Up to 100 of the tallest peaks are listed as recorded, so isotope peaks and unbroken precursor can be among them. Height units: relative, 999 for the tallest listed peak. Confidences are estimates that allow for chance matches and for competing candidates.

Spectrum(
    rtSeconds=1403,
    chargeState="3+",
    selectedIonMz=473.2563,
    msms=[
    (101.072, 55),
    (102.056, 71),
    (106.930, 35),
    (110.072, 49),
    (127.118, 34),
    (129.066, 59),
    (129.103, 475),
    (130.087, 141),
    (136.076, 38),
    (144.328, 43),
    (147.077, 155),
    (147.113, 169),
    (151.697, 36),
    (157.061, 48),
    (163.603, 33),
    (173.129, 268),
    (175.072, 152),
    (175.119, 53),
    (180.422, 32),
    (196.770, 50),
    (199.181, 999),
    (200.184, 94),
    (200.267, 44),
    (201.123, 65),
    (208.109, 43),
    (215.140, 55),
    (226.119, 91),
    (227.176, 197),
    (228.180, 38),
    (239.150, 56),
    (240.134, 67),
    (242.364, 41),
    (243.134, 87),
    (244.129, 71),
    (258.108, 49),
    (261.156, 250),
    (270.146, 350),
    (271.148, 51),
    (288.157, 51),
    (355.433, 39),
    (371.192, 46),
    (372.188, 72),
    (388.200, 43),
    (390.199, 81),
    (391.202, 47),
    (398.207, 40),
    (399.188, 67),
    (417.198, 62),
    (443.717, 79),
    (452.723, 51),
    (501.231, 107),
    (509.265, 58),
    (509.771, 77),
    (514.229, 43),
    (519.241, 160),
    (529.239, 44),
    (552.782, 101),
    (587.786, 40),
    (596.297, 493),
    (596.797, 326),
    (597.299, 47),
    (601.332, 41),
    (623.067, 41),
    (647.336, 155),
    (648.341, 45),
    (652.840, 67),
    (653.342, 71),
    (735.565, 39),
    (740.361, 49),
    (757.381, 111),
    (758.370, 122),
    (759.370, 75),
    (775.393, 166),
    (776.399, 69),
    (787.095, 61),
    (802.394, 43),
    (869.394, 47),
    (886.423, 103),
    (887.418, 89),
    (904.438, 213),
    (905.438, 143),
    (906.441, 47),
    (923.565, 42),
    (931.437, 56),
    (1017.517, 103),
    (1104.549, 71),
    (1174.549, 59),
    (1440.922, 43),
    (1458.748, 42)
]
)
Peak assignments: 147.113 is y1 +K; 261.156 is y2 +N; 390.199 is y3 +E; 519.241 is y4 +E; 647.336 is y5 +K; 775.393 is y6 +Q; 388.200 is y6++; 904.438 is y7 +E; 452.723 is y7++; 1017.517 is y8 +L; 509.265 is y8++; 1104.549 is y9 +S; 552.782 is y9++; 596.297 is y10++ +S; 652.840 is y11++ +I; 227.176 is b2 +II; 129.103 is y1-H2O; 130.087 is y1-NH3; 244.129 is y2-NH3; 372.188 is y3-H2O; 501.231 is y4-H2O; 757.381 is y6-H2O; 758.370 is y6-NH3; 886.423 is y7-H2O; 443.717 is y7-H2O++; 1174.549 is y10-NH3; 587.786 is y10-NH3++; 199.181 is a2; 147.077 is internal-SS-CO; 157.061 is internal-SS-H2O; 173.129 is internal-IS-CO; 175.072 is internal-SS; 201.123 is internal-IS; 215.140 is internal-LE-CO; 243.134 is internal-LE; 258.108 is internal-EQ; 270.146 is internal-ISS-H2O; 288.157 is internal-ISS; 371.192 is internal-LEQ; 417.198 is internal-SSLE; 101.072 is imm(Q); 102.056 is imm(E); 200.184 is a2 iso1; 228.180 is b2 iso1; 271.148 is internal-ISS-H2O iso1; 391.202 is y3 iso1; 596.797 is y10++ iso1; 597.299 is y10++ iso2; 648.341 is y5 iso1; 653.342 is y11++ iso1; 759.370 is y6-NH3 iso1; 776.399 is y6 iso1; 905.438 is y7 iso1; 906.441 is y7 iso2
Sequence: IISSLEQKEENK
Estimated confidence: 99%
Modified residues: none; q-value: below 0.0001; Species: Dicentrarchus labrax

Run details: In terms of species, the sample is from Dicentrarchus labrax. Conditions of this sample: material: liver; time: 85 days of feeding. Proteolysis: trypsin. Instrument of acquisition: Q Exactive.